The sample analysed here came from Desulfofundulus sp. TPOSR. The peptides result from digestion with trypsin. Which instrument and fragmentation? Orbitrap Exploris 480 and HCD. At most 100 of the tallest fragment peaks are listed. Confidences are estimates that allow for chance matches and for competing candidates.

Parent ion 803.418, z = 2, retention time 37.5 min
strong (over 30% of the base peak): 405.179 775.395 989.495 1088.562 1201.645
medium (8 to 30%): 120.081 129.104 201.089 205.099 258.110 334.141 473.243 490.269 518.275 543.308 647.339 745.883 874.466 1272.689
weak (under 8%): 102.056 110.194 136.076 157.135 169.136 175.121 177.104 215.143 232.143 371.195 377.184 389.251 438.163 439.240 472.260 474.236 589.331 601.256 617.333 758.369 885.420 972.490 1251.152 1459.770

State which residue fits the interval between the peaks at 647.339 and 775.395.
The spacing of 128.056 matches glutamine (Q), whose residue mass is 128.059.

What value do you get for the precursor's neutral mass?
Take the m/z, subtract 1.00728, multiply what remains by 2, and you get 1604.821 Da.

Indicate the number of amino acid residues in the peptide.
Length: 14 residues.

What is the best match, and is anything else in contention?
FGEALVDVQEELTR - confident

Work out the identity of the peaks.
102.056,immonium E
120.081,immonium F
175.121,y1
177.104,a2
201.089,int(EA)
205.099,b2
258.110,int(QE)
334.141,b3
371.195,int(GEAL)
377.184,a4
389.251,y3
405.179,b4
617.333,b6
647.339,y5
758.369,y6-NH3
775.395,y6
874.466,y7
989.495,y8
1088.562,y9
1201.645,y10
1272.689,y11

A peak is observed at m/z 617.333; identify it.
The peak at m/z 617.333 belongs to b6, i.e. the first 6 residues (FGEALV), charge 1+.

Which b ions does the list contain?
b2, b3, b4 and b6.

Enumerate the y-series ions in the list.
y1, y3, y5, y6, y7, y8, y9, y10 and y11.

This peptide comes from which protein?
Spore coat protein JC (SAMN02745219_02250, A0A1M6I8S5, Desulfofundulus thermosubterraneus), residues 173 to 186.